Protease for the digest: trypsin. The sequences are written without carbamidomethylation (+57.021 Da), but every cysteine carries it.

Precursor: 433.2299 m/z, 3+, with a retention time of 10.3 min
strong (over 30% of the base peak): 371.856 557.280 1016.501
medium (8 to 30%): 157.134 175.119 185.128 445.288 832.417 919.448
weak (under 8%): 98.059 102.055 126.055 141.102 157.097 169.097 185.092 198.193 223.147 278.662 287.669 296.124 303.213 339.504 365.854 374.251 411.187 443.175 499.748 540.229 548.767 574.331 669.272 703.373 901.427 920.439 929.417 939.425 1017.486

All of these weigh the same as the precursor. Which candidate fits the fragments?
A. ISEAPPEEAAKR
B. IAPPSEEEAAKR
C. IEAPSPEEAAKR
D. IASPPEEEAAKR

Answer: B, IAPPSEEEAAKR.

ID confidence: 99%
Interpreted peaks: 1016.50: y9 | 557.28: y10++ | 371.86: y10+++ | 919.45: y8 | 157.13: a2 | 185.13: b2 | 445.29: y4 | 832.42: y7 | 175.12: y1 | 540.23: internal-PPSEE | 703.37: y6 | 374.25: y3 | 574.33: y5 | 339.50: y9+++ | 669.27: internal-PPSEEE | 223.15: y4++ | 411.19: internal-PPSE | 102.06: imm E | 185.09: internal-PS | 141.10: internal-AP-CO | 499.75: y9-H2O++ | 303.21: y2 | 278.66: y5-H2O++ | 169.10: internal-AP | 287.67: y5++ | 157.10: internal-PS-CO | 443.18: internal-PSEE | 548.77: y10-NH3++